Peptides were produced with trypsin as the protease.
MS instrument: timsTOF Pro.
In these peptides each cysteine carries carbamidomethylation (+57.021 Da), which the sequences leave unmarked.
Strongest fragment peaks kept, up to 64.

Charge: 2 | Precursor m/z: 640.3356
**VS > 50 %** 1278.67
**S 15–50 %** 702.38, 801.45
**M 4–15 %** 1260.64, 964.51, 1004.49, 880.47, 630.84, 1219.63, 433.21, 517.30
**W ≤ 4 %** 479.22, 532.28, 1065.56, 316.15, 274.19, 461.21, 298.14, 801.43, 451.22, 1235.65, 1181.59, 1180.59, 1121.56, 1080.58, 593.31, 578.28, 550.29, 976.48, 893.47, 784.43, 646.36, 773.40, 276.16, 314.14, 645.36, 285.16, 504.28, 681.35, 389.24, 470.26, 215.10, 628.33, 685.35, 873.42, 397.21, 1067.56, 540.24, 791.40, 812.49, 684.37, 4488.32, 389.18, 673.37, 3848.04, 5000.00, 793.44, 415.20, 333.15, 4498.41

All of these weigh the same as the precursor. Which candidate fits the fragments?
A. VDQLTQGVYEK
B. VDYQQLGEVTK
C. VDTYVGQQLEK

(C)
b and y ions matched: 6 for A, 3 for B and 13 for C.

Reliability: 99%
Assignments: b2 215.10, y2 276.16, internal-VGQ 285.16, b3-H2O 298.14, b3 316.15, y3 389.24, a4 451.22, b4-H2O 461.21, b4 479.22, y4 517.30, a5 550.29, b5 578.28, y5-NH3 628.33, y5 645.36, y6-H2O 684.37, y6-NH3 685.35, y6 702.38, y7-NH3 784.43, y7 801.45, b8-H2O 873.42, y8 964.51, y9 1065.56, y10 1180.59, y10 isotope 1181.59
Likely also present: RPMFIETEVR/2 at m/z 639.34, with y2 274.19, y4 504.28, y7 893.47, b8 1004.49, y9 1121.56